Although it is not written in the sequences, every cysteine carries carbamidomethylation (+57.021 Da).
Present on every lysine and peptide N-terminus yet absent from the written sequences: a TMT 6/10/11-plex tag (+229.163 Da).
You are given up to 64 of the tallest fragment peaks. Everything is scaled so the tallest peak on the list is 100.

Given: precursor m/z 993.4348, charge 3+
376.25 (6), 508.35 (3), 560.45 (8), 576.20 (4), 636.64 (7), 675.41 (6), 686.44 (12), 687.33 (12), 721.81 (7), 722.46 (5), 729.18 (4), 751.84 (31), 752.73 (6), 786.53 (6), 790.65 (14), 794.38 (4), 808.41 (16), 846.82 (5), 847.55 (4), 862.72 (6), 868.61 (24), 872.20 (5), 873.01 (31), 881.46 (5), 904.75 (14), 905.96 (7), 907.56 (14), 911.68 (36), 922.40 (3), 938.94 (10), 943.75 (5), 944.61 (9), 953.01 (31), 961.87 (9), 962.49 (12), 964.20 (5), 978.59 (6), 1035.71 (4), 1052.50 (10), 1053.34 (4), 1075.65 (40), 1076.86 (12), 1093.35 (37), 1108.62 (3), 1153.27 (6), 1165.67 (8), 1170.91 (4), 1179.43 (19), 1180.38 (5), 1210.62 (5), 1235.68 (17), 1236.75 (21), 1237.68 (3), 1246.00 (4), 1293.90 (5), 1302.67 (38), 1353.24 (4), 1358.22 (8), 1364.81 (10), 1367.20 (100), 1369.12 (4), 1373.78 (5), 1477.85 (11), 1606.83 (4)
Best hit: EREELEQEVAHLDDFDGDMDEPM
Assignment confidence: firm, 99%
Modified residues: only the fixed ones | Monoisotopic mass: 2977.2796 Da | Precursor error: +1.0 ppm | Intensity explained: 26% | Bond coverage: 10 of 22 | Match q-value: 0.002 | Species: Paratrimastix pyriformis | Residues the ladder does not order: E1-E6, Q7-V9, A10-H11, L12-D13, G17-D18, M19-D20, P22-M23
Peak annotations:
y3	376.25
b6++	508.35
b9++	686.44
b11++	790.65
y7	794.38
b13++	904.75
b21+++	911.68
b14-H2O++	953.01
b14++	961.87
b15++	1035.71
b16++	1093.35
b18++	1179.43
b19-H2O++	1235.68

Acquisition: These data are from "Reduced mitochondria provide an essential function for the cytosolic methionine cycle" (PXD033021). The biological material was derived from Paratrimastix pyriformis. The proteins had been digested by trypsin. The mass spectrometer used was Orbitrap Fusion, with CID as the fragmentation method. MS2 resolution: low (0.5 m/z tolerance).